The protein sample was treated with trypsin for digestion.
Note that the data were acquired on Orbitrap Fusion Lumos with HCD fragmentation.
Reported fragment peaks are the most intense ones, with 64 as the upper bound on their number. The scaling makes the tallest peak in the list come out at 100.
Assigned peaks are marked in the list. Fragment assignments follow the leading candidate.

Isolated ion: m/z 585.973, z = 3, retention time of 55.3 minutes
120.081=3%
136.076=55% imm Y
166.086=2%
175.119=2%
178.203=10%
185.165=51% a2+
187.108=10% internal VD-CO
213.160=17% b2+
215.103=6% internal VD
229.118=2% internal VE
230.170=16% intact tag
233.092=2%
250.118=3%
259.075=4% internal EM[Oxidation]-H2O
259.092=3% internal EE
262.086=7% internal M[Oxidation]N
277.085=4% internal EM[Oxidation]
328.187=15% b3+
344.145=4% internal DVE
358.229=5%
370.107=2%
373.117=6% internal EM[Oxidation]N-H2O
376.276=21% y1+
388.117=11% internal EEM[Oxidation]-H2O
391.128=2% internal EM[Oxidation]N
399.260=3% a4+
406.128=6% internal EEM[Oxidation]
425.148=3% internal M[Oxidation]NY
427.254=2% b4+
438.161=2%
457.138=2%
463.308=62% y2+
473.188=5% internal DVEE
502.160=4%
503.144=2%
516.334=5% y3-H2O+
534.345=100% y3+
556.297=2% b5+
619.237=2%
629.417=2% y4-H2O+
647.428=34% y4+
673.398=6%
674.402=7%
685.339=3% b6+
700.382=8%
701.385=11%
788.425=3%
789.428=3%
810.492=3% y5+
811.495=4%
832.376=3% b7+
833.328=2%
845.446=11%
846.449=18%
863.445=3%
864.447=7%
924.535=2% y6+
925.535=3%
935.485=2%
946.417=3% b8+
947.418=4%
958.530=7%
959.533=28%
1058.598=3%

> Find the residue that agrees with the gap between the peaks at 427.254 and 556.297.
It works out to 129.043, which fits glutamate (E) (residue mass 129.043).

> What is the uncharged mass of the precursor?
Result 1754.897 Da; calc: (m/z − 1.00728) × 3.

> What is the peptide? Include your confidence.
LVDVEEM[Oxidation]NYLASK[TMT6plex]
Est. probability: 0.99
Also possible: -

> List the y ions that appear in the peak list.
y1, y2, y3, y4, y5 and y6.

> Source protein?
Long-chain-fatty-acid--CoA ligase 1 (Acsl1, P41216), residues 492 to 504.

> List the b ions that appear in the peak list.
b2, b3, b4, b5, b6, b7 and b8.